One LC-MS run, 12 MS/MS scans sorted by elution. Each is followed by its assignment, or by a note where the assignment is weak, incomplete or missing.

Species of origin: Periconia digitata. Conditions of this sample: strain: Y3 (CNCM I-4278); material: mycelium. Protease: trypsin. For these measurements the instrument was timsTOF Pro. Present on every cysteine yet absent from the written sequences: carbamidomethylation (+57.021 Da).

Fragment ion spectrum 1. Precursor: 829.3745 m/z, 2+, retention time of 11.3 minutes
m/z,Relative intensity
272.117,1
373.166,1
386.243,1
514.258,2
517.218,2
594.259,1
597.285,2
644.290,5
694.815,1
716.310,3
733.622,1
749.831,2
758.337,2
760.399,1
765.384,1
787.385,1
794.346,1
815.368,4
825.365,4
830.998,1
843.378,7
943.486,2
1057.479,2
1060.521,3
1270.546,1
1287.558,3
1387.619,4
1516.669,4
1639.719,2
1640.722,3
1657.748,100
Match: AAEVTEDVAEEHETK (prob. 0.90)
Matched intensity: 80%; Protein's organism: Periconia digitata
Marked peaks:
1657.748  prec
843.378  y7
644.290  y11(2+)
815.368  b8
825.365  y7-18
716.310  b7
1287.558  y11
749.831  y13-17(2+)
514.258  y4
758.337  y13(2+)
1057.479  y9
1270.546  y11-17
272.117  b3

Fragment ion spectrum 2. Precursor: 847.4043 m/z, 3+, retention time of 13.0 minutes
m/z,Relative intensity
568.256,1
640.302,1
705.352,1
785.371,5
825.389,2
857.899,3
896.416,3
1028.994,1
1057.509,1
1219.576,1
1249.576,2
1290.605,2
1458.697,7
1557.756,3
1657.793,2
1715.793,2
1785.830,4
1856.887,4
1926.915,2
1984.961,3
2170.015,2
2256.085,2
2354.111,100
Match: SVPSGGAGAAAGGAAPAAGGAAEETKAEEK (prob. 0.90)
Matched intensity: 85%; Protein's organism: Periconia digitata
Marked peaks:
2354.111  y28
1458.697  y15
785.371  y28(3+)
1785.830  y20
1856.887  y21
1984.961  y23
857.899  y19(2+)
2170.015  y26
1657.793  y18
1290.605  y13
1219.576  y12

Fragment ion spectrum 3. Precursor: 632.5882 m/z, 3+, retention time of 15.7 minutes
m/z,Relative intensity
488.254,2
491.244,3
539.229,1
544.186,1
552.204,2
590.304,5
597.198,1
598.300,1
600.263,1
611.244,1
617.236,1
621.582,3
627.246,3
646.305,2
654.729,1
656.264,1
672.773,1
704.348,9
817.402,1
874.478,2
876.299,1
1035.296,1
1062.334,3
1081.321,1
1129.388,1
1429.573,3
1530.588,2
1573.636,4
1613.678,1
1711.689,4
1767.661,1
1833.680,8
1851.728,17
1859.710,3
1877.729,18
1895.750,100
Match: DAHVESDNTGLNVSAADK with an iron(III) ion in place of three protons (+52.911 Da) (unlocalised) (prob. 0.40)
Marked peaks:
1895.750  prec
704.348  y7
590.304  y6
491.244  y5
488.254  y10(2+)
646.305  y13(2+)
874.478  y9

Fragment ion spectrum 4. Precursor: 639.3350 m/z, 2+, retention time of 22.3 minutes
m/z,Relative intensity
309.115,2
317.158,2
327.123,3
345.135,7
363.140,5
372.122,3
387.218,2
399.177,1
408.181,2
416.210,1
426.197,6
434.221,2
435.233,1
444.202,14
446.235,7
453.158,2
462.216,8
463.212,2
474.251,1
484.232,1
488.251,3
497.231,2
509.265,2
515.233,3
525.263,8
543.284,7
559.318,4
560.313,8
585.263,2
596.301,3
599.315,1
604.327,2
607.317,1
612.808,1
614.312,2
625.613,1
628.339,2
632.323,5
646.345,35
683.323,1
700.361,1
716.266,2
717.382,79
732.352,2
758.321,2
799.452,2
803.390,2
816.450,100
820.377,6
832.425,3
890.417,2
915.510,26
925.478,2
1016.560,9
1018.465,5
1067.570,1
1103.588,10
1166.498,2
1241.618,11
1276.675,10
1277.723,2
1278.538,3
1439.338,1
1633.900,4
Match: SSSTVVASLEAAR (prob. 0.99)
Matched intensity: 71%; Protein's organism: Periconia digitata
Marked peaks:
816.450  y8
717.382  y7
646.345  y6
915.510  y9
444.202  b5-18
1103.588  y11
1016.560  y10
462.216  b5
345.135  b4-18
543.284  b6-18
446.235  y4
632.323  b7
559.318  y5
832.425  b9
604.327  a7
434.221  a5
614.312  b7-18
387.218  internal STVV
628.339  y6-18
700.361  y7-17

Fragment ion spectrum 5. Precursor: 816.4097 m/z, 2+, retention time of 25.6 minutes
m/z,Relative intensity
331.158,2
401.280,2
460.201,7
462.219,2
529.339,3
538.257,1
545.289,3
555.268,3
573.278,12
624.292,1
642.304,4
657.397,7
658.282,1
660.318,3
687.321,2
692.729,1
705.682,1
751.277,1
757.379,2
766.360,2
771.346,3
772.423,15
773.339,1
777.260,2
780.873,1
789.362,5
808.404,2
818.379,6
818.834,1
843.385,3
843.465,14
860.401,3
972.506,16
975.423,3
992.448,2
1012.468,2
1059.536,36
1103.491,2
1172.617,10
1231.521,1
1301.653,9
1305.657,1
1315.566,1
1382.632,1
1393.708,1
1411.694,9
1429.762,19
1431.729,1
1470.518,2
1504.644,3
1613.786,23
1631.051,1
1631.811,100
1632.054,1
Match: TTQELSEADQQLLR (prob. 0.99)
Matched intensity: 77%; Protein's organism: Periconia digitata
Marked peaks:
1631.811  prec
1059.536  y9
972.506  y8
772.423  y6
843.465  y7
573.278  b5
1172.617  y10
1411.694  y12-18
1301.653  y11
657.397  y5
460.201  b4
789.362  b7
642.304  b6-18
860.401  b8
843.385  b8-17
660.318  b6
771.346  b7-18
975.423  b9
555.268  b5-18
529.339  y4
545.289  a5
401.280  y3
331.158  b3
1103.491  b10
757.379  y13-17(2+)
1231.521  b11

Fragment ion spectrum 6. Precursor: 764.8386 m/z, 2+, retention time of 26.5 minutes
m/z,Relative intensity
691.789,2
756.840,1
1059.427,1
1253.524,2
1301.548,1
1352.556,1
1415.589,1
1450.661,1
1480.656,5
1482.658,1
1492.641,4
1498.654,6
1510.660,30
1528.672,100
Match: LNELSSSVQELEK, carrying an iron(III) ion in place of three protons (+52.911 Da) at an undetermined site (prob. 0.40)
Marked peaks:
1528.672  prec
1253.524  b11
1301.548  y11
1059.427  y9
1415.589  y12

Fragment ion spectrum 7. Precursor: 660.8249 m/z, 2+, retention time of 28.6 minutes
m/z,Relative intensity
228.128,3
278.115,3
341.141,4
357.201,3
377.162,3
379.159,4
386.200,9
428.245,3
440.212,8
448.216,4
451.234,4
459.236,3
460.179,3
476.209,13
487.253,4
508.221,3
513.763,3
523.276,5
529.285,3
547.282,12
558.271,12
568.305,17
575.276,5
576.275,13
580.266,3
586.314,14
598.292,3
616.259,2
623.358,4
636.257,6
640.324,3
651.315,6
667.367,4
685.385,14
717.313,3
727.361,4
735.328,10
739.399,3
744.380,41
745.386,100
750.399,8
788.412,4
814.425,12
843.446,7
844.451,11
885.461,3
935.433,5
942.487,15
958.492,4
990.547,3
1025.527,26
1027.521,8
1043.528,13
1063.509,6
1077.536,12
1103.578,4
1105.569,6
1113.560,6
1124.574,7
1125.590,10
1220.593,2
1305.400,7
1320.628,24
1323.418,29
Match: TGVQTVVEQTVC (prob. 0.99)
Matched intensity: 35%; Protein's organism: Periconia digitata
Marked peaks:
1025.527  b10-18
1320.628  prec
568.305  b6-18
942.487  b9
685.385  b7
586.314  b6
1043.528  b10
814.425  b8
1125.590  b11-17
735.328  y6
386.200  b4
1124.574  b11-18
636.257  y5
1063.509  y9
935.433  y8
667.367  b7-18
487.253  b5
379.159  y3
717.313  y6-18
428.245  internal VQTV
278.115  y2

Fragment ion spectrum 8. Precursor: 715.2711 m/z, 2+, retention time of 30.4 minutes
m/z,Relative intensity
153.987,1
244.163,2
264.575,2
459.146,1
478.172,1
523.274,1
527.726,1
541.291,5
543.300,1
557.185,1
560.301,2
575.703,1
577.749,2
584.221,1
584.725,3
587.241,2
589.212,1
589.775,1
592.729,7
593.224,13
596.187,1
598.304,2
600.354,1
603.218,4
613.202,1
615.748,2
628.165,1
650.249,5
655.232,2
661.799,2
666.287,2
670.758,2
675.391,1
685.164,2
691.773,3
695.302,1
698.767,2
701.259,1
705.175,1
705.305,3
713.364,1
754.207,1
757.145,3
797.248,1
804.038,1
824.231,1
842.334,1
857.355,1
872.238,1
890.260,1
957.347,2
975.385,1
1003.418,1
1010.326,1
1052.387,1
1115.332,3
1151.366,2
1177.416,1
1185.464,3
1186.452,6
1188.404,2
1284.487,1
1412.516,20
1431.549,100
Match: MNPMDDIQDIGK with an iron(III) ion in place of three protons (+52.911 Da); the site is not settled (prob. 0.30)
Marked peaks:
592.729  y10(2+)
757.145  b6
560.301  y5
589.212  b5
584.221  y10-17(2+)

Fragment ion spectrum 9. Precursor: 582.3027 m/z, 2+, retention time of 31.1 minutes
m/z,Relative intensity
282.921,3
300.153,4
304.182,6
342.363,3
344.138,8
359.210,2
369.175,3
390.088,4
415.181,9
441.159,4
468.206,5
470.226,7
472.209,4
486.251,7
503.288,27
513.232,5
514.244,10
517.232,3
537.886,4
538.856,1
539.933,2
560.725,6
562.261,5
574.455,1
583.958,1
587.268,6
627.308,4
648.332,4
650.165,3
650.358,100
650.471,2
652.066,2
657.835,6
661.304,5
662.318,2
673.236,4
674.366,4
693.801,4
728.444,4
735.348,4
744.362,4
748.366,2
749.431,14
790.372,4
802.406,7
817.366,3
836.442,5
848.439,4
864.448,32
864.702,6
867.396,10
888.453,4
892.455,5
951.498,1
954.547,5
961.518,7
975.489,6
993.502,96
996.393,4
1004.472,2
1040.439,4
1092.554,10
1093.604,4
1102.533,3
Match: AVEDVFSIAGR (prob. 0.99)
Matched intensity: 61%; Protein's organism: Periconia digitata
Marked peaks:
650.358  y6
993.502  y9
864.448  y8
503.288  y5
749.431  y7
514.244  b5
1092.554  y10
415.181  b4
486.251  a5
975.489  y9-18
661.304  b6
300.153  b3
748.366  b7

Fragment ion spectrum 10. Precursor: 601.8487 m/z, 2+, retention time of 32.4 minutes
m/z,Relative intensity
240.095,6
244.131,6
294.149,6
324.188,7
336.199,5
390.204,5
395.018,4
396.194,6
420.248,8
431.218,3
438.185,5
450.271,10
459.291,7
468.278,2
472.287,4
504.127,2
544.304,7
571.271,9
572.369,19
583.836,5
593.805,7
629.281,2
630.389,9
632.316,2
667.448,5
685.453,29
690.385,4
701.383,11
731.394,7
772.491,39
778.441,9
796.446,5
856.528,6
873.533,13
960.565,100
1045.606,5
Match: EISTSLLAQLK (prob. 0.99)
Matched intensity: 57%; Protein's organism: Periconia digitata
Marked peaks:
960.565  y9
772.491  y7
685.453  y6
572.369  y5
873.533  y8
459.291  y4
856.528  y8-17
431.218  b4

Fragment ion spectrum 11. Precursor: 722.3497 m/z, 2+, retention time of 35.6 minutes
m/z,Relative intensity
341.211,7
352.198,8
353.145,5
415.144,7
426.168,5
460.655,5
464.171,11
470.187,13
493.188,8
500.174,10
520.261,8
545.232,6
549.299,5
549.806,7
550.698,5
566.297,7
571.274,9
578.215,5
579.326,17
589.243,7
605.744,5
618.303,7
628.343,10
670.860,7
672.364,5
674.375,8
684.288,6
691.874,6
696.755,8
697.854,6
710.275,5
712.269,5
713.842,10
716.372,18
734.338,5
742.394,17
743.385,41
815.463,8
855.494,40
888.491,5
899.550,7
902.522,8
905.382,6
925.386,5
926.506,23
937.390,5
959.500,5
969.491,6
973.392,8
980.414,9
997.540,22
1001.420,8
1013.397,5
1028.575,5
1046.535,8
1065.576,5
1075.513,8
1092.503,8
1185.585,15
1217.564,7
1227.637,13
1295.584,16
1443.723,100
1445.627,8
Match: EEGMAALYGGLVPH (prob. 0.75)
Marked peaks:
926.506  y9
997.540  y10
579.326  y6
742.394  y7
1185.585  y12
500.174  b5-18
713.842  prec-17(2+)
352.198  y3
1092.503  b11

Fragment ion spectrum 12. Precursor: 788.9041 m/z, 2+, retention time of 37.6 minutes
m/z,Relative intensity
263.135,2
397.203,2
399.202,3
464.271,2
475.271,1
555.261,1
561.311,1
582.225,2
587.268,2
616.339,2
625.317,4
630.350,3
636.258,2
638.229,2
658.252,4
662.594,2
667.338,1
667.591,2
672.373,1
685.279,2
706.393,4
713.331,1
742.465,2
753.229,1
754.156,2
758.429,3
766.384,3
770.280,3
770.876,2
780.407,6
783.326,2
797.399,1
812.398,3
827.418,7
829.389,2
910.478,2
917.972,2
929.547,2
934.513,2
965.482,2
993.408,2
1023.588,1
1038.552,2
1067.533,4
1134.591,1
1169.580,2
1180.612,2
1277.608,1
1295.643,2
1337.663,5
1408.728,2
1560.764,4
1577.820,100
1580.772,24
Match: PALDLDTALLEYSR (prob. 0.90)
Matched intensity: 11%; Protein's organism: Periconia digitata
Marked peaks:
780.407  prec-17(2+)
1067.533  y9
625.317  b6
397.203  b4
910.478  b9
1295.643  y11
1408.728  y12
1180.612  y10
1134.591  b11-18
667.338  y5
797.399  b8